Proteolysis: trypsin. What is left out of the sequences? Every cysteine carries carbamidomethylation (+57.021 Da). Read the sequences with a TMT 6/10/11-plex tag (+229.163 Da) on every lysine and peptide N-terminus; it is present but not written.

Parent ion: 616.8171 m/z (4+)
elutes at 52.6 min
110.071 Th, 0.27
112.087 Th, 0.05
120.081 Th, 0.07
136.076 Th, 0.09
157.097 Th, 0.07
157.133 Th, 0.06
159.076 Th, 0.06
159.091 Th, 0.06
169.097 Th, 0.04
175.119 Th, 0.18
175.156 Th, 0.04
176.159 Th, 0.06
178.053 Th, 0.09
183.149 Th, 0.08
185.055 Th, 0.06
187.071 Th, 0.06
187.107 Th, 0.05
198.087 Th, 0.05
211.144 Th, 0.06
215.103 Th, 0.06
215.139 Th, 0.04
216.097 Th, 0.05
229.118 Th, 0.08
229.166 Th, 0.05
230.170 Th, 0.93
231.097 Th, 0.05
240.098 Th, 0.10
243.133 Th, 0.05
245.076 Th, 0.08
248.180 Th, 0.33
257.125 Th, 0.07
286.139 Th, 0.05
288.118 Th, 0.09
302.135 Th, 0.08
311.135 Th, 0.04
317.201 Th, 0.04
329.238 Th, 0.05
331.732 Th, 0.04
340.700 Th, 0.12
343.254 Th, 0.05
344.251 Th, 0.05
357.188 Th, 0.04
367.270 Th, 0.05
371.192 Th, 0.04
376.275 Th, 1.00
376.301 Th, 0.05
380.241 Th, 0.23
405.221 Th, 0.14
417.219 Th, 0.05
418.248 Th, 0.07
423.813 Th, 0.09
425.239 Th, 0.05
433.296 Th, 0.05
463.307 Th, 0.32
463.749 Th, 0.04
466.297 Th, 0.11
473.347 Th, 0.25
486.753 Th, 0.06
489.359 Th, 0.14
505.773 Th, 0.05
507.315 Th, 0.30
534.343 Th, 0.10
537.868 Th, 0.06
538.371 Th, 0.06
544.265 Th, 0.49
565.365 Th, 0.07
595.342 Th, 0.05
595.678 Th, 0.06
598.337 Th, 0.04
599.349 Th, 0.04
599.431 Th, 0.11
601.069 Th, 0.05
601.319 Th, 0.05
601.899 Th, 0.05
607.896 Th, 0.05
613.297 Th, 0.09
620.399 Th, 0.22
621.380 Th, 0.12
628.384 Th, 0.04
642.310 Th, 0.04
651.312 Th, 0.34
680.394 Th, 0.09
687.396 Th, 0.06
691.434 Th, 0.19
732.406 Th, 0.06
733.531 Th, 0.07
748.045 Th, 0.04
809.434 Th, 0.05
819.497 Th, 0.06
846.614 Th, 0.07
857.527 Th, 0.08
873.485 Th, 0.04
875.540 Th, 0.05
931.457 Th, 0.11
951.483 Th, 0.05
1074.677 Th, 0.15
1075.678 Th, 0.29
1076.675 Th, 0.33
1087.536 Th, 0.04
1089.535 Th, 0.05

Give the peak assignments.
376.275 -> y1, 230.170 -> tag ion, 544.265 -> b7²⁺, 651.312 -> b9²⁺, 463.307 -> y2, 110.071 -> Imm-H, 405.221 -> b5²⁺, 621.380 -> y4, 340.700 -> b4²⁺, 466.297 -> b2, 534.343 -> y3, 136.076 -> Imm-Y, 680.394 -> b4, 565.365 -> b3, 732.406 -> y5-NH3, 486.753 -> b6²⁺, 329.238 -> b1, 809.434 -> b5, 642.310 -> b9-H2O²⁺

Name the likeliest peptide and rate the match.
VHVDEYDVDVIDSQSASK
Chance of being right: 90%
Competing matches: none in contention

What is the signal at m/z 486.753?
mz=486.753; ion=b6²⁺; description=the first 6 residues (VHVDEY), charge 2+